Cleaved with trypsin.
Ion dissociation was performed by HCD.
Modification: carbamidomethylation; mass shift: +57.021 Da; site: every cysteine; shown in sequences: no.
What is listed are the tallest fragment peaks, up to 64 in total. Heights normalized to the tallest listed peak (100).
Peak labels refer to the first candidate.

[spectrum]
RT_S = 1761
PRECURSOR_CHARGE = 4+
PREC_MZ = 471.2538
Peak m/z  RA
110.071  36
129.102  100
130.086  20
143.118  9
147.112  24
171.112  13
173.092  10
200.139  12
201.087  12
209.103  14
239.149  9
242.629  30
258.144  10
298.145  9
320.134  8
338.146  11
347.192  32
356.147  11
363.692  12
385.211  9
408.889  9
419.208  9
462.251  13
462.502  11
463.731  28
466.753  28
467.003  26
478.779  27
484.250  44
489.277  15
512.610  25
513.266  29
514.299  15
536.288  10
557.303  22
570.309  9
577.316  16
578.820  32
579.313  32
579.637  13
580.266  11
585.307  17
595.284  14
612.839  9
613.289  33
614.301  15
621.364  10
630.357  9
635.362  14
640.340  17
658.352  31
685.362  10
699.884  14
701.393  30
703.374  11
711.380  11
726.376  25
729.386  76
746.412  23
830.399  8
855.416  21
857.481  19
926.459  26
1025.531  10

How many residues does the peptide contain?
Length: 17 residues.

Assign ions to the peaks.
m/z 110.071: Imm-H
m/z 129.102: y1-H2O
m/z 130.086: y1-NH3
m/z 143.118: internal VA-CO
m/z 147.112: y1
m/z 171.112: internal VA
m/z 173.092: internal TA
m/z 200.139: internal AK
m/z 201.087: internal AE
m/z 209.103: internal HA
m/z 239.149: b2-NH3
m/z 242.629: y4(2+)
m/z 258.144: y2-H2O
m/z 298.145: y5-H2O(2+)
m/z 320.134: internal EHA-H2O
m/z 338.146: internal EHA
m/z 347.192: y3
m/z 363.692: y6(2+)
m/z 385.211: y10(3+)
m/z 408.889: y11(3+)
m/z 419.208: y7-H2O(2+)
m/z 463.731: y8(2+)
m/z 466.753: precursor-H2O(4+)
m/z 467.003: precursor-NH3(4+)
m/z 478.779: b9(2+)
m/z 484.250: y4
m/z 512.610: b14(3+)
m/z 513.266: y9(2+)
m/z 514.299: b10(2+)
m/z 536.288: b15(3+)
m/z 557.303: b5
m/z 570.309: b11-NH3(2+)
m/z 577.316: y10(2+)
m/z 578.820: b11(2+)
m/z 595.284: y5-H2O
m/z 613.289: y5
m/z 630.357: a6
m/z 635.362: b12(2+)
m/z 640.340: b6-H2O
m/z 658.352: b6
m/z 699.884: b13(2+)
m/z 701.393: a7
m/z 711.380: b7-H2O
m/z 726.376: y6
m/z 729.386: b7
m/z 855.416: y7
m/z 857.481: b8
m/z 926.459: y8
m/z 1025.531: y9

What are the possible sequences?
VRVDSTAKVAEIEHAEK
Confidence in the match: 0.99
Not ruled out: none in contention

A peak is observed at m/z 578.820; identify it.
The identity of the m/z 578.820 peak is b11(2+): the first 11 residues (VRVDSTAKVAE), charge 2+.

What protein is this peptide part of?
T-complex protein 1 subunit beta (CCT2, P78371), residues 256 to 272.